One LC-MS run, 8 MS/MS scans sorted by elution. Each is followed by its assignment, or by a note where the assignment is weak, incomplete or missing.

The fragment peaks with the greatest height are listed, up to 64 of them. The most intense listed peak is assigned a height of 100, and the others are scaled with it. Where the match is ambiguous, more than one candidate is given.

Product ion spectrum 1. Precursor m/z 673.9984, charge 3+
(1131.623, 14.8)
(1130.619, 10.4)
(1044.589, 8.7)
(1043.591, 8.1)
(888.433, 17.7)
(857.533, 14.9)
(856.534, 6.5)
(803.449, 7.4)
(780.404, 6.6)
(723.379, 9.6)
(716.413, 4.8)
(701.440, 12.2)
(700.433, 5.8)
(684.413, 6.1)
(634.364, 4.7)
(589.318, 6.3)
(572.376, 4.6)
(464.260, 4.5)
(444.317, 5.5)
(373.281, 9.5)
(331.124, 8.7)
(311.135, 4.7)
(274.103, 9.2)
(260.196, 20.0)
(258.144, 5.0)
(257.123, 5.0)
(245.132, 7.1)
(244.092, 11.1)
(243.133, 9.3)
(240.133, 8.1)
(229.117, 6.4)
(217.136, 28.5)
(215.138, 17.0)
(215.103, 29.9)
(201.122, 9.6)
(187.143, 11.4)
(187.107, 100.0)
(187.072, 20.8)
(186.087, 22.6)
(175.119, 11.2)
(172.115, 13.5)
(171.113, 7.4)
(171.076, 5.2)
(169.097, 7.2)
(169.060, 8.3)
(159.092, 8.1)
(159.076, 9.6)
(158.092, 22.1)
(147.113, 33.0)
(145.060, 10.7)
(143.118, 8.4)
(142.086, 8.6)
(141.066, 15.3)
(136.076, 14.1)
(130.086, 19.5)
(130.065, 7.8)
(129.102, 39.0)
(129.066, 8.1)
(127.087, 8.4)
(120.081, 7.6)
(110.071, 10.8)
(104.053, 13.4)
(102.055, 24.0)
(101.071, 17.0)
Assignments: 175.119 [y1 +R] | 723.379 [y13^2+] | 780.404 [y14^2+ +N] | 888.433 [y16^2+ +SE] | 245.132 [b2 +ML] | 158.092 [y1-NH3] | 217.136 [a2] | 101.071 [immonium Q] | 102.055 [immonium E] | 104.053 [immonium M] | 136.076 [immonium Y]
Top candidate: MLSENPEQYRDAAVAGIR, probability 0.60; else other, probability 0.40

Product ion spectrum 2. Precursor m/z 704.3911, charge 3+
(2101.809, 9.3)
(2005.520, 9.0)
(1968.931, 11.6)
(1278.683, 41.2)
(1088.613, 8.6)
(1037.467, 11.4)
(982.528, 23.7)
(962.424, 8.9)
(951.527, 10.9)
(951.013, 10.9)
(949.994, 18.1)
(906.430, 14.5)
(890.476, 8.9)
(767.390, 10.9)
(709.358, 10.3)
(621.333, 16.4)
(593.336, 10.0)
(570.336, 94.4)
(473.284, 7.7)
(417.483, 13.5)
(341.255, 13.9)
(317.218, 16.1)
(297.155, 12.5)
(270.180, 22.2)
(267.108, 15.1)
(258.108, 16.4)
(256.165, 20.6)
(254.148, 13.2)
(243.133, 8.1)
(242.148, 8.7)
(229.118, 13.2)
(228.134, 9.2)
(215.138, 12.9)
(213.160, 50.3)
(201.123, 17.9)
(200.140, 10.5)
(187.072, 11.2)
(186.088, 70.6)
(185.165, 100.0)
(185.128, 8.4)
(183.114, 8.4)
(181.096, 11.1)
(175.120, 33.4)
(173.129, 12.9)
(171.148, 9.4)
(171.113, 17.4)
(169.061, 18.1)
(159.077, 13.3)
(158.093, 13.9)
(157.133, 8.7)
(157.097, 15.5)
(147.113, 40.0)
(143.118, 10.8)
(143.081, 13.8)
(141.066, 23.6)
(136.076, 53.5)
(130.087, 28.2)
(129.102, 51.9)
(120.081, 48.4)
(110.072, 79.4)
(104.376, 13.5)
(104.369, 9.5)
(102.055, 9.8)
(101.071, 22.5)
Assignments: 175.120 [y1 +R] | 473.284 [y4 +AQV] | 570.336 [y5 +P] | 982.528 [y9] | 1278.683 [y12 +PAQ] | 949.994 [y18^2+] | 213.160 [b2 +LV] | 270.180 [b3 +G] | 158.093 [y1-NH3] | 185.165 [a2] | 256.165 [int(VGV)] | 297.155 [int(PAQ)] | 101.071 [immonium Q] | 102.055 [immonium E] | 110.072 [immonium H]
Top candidate: LVGVVVEHPAQPSIDPAQVR, probability 0.90

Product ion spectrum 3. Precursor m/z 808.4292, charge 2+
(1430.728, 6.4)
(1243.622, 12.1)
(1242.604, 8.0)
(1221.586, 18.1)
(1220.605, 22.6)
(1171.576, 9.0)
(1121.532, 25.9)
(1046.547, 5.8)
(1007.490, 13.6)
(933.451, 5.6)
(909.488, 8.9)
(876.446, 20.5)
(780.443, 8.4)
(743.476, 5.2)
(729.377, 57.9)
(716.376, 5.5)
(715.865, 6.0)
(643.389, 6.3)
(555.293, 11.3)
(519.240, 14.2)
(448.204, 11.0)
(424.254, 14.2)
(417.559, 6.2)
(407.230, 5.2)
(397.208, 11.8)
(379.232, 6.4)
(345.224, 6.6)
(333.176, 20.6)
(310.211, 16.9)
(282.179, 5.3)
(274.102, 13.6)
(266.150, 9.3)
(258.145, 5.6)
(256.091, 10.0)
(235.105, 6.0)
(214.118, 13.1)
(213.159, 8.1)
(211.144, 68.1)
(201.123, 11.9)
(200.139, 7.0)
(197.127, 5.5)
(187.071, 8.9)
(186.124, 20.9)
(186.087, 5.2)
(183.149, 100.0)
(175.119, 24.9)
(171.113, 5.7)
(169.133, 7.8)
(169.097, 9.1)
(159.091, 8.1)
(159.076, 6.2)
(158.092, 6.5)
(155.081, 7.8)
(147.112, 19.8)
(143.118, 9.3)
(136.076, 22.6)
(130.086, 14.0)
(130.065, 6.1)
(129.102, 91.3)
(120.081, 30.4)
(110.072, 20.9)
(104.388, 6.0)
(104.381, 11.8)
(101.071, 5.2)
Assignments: 147.112 [y1 +K] | 333.176 [y3 +GE] | 448.204 [y4 +D] | 519.240 [y5 +A] | 729.377 [y7 +PL] | 876.446 [y8 +F] | 1007.490 [y9 +M] | 1121.532 [y10 +N] | 1220.605 [y11 +V] | 1430.728 [y13 +PI] | 715.865 [y13^2+] | 186.124 [b2 +GK] | 129.102 [y1-H2O] | 130.086 [y1-NH3] | 258.145 [y2-H2O] | 169.097 [b2-NH3] | 266.150 [b3-NH3] | 379.232 [b4-NH3] | 282.179 [int(PLA)] | 310.211 [int(PIV)] | 397.208 [int(PLAD)] | 424.254 [int(PIVN)] | 555.293 [int(PIVNM)] | 120.081 [immonium F]
Top candidate: GKPIVNMFPLADGEK, probability 0.99

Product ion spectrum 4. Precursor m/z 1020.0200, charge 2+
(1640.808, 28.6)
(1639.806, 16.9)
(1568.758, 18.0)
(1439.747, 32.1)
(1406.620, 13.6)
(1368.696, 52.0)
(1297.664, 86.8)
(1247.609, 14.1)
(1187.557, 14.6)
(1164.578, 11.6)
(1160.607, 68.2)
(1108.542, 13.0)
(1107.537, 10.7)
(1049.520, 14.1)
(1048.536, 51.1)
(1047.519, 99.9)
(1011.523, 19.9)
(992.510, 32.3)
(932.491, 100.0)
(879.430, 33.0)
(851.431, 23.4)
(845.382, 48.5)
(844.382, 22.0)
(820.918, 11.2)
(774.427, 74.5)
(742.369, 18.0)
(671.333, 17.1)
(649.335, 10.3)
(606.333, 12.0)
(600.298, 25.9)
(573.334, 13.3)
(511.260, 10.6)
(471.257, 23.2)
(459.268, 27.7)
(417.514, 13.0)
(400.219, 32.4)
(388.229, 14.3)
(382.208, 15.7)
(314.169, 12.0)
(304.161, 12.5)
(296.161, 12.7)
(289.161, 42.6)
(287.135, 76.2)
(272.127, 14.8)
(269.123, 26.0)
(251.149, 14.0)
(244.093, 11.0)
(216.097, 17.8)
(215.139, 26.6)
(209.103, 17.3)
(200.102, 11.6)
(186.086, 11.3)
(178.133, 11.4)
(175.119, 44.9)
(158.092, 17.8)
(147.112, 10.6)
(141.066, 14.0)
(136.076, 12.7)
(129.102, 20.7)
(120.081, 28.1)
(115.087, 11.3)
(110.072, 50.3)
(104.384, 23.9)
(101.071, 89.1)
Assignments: 175.119 [y1 +R] | 289.161 [y3 +GG] | 388.229 [y4 +V] | 459.268 [y5 +A] | 606.333 [y6 +F] | 774.427 [y8 +PA] | 932.491 [y10 +GT] | 1047.519 [y11 +D] | 1160.607 [y12 +I] | 1297.664 [y13 +H] | 649.335 [y13^2+] | 1368.696 [y14 +A] | 1439.747 [y15 +A] | 1568.758 [y16 +E] | 1639.806 [y17 +A] | 287.135 [b3 +ASQ] | 400.219 [b4 +L] | 471.257 [b5 +A] | 600.298 [b6 +E] | 671.333 [b7 +A] | 742.369 [b8 +A] | 879.430 [b9 +H] | 992.510 [b10 +I] | 1107.537 [b11 +D] | 1164.578 [b12 +G] | 158.092 [y1-NH3] | 141.066 [b2-H2O] | 269.123 [b3-H2O] | 382.208 [b4-H2O] | 1247.609 [b13-H2O] | 851.431 [a9] | 209.103 [int(AH)] | 216.097 [int(SQ)] | 251.149 [int(HI)] | 296.161 [int(LAE-H2O)] | 314.169 [int(LAE)] | 101.071 [immonium Q] | 110.072 [immonium H] | 120.081 [immonium F] | 1108.542 [b11 isotope] | 1640.808 [y17 isotope]
Top candidate: ASQLAEAAHIDGTPAFAVGGR, probability 0.99

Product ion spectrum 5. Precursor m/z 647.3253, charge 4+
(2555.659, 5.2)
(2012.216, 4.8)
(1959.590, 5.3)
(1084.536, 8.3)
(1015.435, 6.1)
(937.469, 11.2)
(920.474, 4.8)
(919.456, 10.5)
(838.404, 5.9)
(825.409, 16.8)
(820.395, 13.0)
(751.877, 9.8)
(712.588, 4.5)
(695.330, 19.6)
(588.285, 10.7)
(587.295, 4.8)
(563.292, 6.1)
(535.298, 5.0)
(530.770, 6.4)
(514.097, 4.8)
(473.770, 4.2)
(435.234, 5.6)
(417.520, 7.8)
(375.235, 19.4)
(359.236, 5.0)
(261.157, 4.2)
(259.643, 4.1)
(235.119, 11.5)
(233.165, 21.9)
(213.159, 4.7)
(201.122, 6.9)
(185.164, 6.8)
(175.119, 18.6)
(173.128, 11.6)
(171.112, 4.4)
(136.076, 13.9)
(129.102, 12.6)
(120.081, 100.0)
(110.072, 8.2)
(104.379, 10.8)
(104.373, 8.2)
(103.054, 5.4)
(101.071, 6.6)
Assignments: 175.119 [y1 +R] | 375.235 [y3 +SL] | 530.770 [y9^2+] | 588.285 [y10^2+ +D] | 695.330 [y12^2+ +VD] | 751.877 [y13^2+ +I] | 825.409 [y14^2+ +F] | 563.292 [b5] | 838.404 [b8 +SST] | 937.469 [b9 +V] | 1084.536 [b10 +F] | 820.395 [b8-H2O] | 919.456 [b9-H2O] | 535.298 [a5] | 171.112 [int(AV)] | 173.128 [int(LS-CO)] | 185.164 [int(IV-CO)] | 201.122 [int(LS)] | 213.159 [int(IV)] | 233.165 [int(FI-CO)] | 235.119 [int(PH)] | 261.157 [int(FI)] | 435.234 [int(PHLS)] | 110.072 [immonium H] | 120.081 [immonium F]
Top candidate: NTPHLSSTVFIVDDDEAVRDSLR, probability 0.90

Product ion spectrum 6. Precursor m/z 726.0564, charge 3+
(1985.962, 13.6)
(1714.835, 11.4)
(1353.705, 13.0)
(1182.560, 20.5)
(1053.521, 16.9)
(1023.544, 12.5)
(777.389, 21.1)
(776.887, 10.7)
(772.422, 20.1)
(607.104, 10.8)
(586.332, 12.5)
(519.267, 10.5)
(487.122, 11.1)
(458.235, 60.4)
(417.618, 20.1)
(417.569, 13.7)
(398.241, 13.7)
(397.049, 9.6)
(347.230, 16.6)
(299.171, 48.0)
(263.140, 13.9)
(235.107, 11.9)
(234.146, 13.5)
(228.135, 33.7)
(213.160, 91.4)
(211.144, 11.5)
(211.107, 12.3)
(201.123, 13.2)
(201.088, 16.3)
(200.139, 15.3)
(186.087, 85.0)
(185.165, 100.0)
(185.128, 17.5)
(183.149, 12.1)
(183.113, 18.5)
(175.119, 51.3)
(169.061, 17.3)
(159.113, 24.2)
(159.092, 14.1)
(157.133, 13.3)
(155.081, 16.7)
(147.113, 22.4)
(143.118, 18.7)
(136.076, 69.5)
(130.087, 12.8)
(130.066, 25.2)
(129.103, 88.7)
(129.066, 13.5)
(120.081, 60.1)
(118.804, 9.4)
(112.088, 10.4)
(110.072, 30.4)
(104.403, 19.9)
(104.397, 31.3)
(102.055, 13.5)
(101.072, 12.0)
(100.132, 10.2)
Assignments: 175.119 [y1 +R] | 458.235 [y4 +PGE] | 586.332 [y5 +K] | 1053.521 [y9] | 1182.560 [y10 +E] | 776.887 [y14^2+] | 213.160 [b2 +LV] | 185.165 [a2] | 299.171 [int(LNA)] | 398.241 [int(VLNA)] | 102.055 [immonium E] | 110.072 [immonium H] | 112.088 [immonium R-NH3] | 159.092 [immonium W]
Top candidate: LVLNAIAEGIESGHWKPGER, probability 0.90

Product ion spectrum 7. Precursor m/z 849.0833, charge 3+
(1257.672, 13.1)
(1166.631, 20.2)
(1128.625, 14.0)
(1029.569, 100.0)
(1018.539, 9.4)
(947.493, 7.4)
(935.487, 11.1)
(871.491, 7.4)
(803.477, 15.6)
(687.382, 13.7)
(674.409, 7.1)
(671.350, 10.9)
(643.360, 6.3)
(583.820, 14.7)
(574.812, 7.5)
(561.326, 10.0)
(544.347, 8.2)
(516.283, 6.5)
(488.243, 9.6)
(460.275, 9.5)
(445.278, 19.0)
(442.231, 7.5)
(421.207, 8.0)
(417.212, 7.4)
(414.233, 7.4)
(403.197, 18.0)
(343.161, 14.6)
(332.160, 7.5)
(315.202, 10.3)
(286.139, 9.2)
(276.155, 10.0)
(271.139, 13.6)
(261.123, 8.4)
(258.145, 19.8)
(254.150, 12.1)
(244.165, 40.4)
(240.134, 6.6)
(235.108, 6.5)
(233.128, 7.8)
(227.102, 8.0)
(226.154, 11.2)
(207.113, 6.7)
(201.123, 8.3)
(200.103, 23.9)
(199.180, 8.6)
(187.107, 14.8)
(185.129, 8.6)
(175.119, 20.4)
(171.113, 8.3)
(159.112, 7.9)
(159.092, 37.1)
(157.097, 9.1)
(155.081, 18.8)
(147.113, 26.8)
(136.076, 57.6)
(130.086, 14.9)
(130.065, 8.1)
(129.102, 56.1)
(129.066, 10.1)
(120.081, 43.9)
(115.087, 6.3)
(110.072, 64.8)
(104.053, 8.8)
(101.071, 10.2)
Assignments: 147.113 [y1 +K] | 276.155 [y2 +E] | 460.275 [y4 +AI] | 561.326 [y5 +T] | 674.409 [y6 +I] | 935.487 [y8 +NM(+15.99)] | 687.382 [b7] | 947.493 [b9 +PY] | 1018.539 [b10 +A] | 129.102 [y1-H2O] | 130.086 [y1-NH3] | 258.145 [y2-H2O] | 871.491 [y8-CH4SO] | 254.150 [int(PGV)] | 332.160 [int(YAP)] | 403.197 [int(APYA)] | 417.212 [int(PGVY)] | 104.053 [immonium M] | 136.076 [immonium Y] | 159.092 [immonium W]
Top candidate: KAPGVYAPYAYDGAWNM(+15.99)ITAIEK, probability 0.90

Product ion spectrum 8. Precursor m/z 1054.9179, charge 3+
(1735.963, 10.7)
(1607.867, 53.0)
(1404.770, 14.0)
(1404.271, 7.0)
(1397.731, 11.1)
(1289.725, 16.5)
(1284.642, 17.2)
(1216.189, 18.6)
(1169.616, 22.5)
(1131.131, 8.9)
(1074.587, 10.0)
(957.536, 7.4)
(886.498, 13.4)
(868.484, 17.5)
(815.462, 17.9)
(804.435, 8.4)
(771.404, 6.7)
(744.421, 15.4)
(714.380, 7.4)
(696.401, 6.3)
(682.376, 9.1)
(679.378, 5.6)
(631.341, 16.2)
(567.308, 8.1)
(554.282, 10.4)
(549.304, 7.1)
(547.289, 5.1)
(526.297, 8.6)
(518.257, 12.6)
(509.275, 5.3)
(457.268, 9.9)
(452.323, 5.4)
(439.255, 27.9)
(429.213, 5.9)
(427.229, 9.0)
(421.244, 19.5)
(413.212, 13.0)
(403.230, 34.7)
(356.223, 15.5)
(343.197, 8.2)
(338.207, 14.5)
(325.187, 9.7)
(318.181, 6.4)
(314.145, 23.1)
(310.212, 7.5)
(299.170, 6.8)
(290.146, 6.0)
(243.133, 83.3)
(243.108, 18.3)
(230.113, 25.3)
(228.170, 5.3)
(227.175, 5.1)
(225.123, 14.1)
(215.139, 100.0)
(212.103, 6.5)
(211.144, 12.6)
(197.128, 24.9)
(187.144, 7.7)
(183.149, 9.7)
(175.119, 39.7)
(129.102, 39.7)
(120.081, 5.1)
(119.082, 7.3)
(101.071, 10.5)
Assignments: 175.119 [y1 +R] | 290.146 [y2 +D] | 403.230 [y3 +I] | 518.257 [y4 +D] | 631.341 [y5 +L] | 744.421 [y6 +I] | 815.462 [y7 +A] | 886.498 [y8 +A] | 957.536 [y9 +A] | 1169.616 [y11 +DP] | 1284.642 [y12 +D] | 1397.731 [y13 +L] | 1607.867 [y15 +PL] | 804.435 [y15^2+] | 1735.963 [y16 +K] | 868.484 [y16^2+] | 1074.587 [y20^2+] | 1131.131 [y21^2+ +L] | 1216.189 [y23^2+ +GL] | 1289.725 [y24^2+ +F] | 1404.271 [y26^2+ +TQ] | 243.133 [b2 +EL] | 457.268 [b4 +LT] | 225.123 [b2-H2O] | 338.207 [b3-H2O] | 439.255 [b4-H2O] | 567.308 [b5-H2O] | 714.380 [b6-H2O] | 771.404 [b7-H2O] | 215.139 [a2] | 183.149 [int(PL-CO)] | 211.144 [int(PL)] | 212.103 [int(TQ-H2O)] | 227.175 [int(LL)] | 228.170 [int(VK)] | 230.113 [int(TQ)] | 243.108 [int(NQ)] | 299.170 [int(QAV)] | 314.145 [int(NQA)] | 318.181 [int(FGL)] | 325.187 [int(LTQ-H2O)] | 343.197 [int(LTQ)] | 413.212 [int(NQAV)] | 427.229 [int(LNQA)] | 452.323 [int(KPLL)] | 554.282 [int(PLLDD)] | 101.071 [immonium Q] | 120.081 [immonium F] | 1404.770 [y26^2+ isotope]
Top candidate: ELLTQFGLLNQAVKPLLDDPAAAILDIDR, probability 0.99

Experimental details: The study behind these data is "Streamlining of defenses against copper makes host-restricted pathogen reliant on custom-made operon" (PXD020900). The sample was sourced from Bordetella bronchiseptica. Recorded for this sample: material: cells; medium: Stainer-Scholte medium. The digesting enzyme was trypsin. The instrument used was Q Exactive.